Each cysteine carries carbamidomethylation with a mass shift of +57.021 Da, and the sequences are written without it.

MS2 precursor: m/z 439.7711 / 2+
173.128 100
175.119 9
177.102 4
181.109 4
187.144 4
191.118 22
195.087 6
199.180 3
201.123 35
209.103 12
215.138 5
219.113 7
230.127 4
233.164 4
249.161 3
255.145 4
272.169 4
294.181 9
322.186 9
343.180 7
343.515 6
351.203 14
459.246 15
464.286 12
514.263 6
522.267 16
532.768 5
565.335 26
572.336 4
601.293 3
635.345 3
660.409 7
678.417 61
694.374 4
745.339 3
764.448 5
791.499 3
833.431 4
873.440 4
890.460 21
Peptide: SLLTLGFK [0.99]
Elemental formula: C42H71N9O11
Theoretical neutral mass: 877.5273 Da
Intensity explained: 58%
Backbone bonds with an ion: 6 of 7
From protein: MnmC-like methyltransferase domain-containing protein (aq_1980, O67789)
Species: Aquifex aeolicus
Ion assignments: 173.128 is a(2); 187.144 is int(LT-CO); 201.123 is b(2); 215.138 is int(LT); 294.181 is y(2); 351.203 is y(3); 464.286 is y(4); 565.335 is y(5); 660.409 is y(6)-H2O; 678.417 is y(6); 791.499 is y(7)

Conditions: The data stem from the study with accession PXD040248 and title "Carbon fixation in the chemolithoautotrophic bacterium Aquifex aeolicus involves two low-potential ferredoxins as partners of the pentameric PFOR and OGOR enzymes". Taxonomy: Aquifex aeolicus. Recorded for this sample: strain: VF5; material: cells; medium: SME mineral medium with thiosulfate under H2/CO2; time: late exponential phase; extract: total protein extract (5% SDS), S-Trap digestion. Peptides were produced with trypsin as the protease. The instrument was Q Exactive, and the fragmentation method was HCD.